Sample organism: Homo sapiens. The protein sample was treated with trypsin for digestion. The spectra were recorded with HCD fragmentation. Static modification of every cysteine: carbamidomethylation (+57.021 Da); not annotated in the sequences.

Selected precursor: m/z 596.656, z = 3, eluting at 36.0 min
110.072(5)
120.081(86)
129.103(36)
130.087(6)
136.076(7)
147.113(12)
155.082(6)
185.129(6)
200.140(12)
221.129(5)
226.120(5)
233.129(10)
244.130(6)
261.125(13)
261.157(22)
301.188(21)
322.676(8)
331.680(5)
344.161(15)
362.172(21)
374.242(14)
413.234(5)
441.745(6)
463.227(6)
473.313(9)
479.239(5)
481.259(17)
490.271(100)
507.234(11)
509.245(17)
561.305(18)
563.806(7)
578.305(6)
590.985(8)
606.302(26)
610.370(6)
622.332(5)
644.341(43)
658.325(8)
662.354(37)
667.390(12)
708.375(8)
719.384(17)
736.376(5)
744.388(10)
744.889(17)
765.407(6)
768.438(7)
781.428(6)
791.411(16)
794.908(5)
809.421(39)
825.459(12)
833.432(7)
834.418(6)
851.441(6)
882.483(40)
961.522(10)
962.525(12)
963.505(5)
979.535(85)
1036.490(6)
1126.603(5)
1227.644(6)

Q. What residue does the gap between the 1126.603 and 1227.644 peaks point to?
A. The gap is 101.041, which matches threonine (T), residue mass 101.048.

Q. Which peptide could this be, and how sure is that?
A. KATPYTFPGGTGHVINK
P(correct): 99%

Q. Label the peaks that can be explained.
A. y10++ (490.271) | immonium F (120.081) | y10+ (979.535) | b6-H2O+ (644.341) | y9+ (882.483) | b7+ (809.421) | b6+ (662.354) | y1-H2O+ (129.103) | y2+ (261.157) | b3+ (301.188) | int. TPY (362.172) | b5+ (561.305) | int. PYTF (509.245) | y14++ M+1 (744.889) | b7-H2O+ (791.411) | int. TPY-H2O (344.161) | y3+ (374.242) | int. PY (261.125) | y8+ (825.459) | y10-H2O+ M+1 (962.525) | b2+ (200.140) | y6+ (667.390) | y1+ (147.113) | int. PGGTGH (507.234) | y10-H2O+ (961.522) | int. PY-CO (233.129) | y14++ (744.388) | y4+ (473.313) | b13++ (658.325) | b6-H2O++ (322.676) | prec-NH3+++ (590.985) | y7+ (768.438) | immonium Y (136.076) | y11++ (563.806) | y9++ (441.745) | y2-NH3+ (244.130) | int. PG (155.082) | y12+ (1227.644) | y1-NH3+ (130.087) | y5+ (610.370) | a7+ (781.428) | y8++ (413.234) | y15++ (794.908) | b9+ (963.505) | immonium H (110.072) | b6++ (331.680) | y11+ (1126.603)

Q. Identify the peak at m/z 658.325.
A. Peak m/z 658.325 -> b13++: the first 13 residues (KATPYTFPGGTGH), charge 2+.

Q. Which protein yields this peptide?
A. Polypeptide N-acetylgalactosaminyltransferase 13 (GALNT13, Q8IUC8), residues 347 to 363.

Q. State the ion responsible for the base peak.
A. The m/z 490.271 peak is y10++, meaning the last 10 residues (PGGTGHVINK), charge 2+.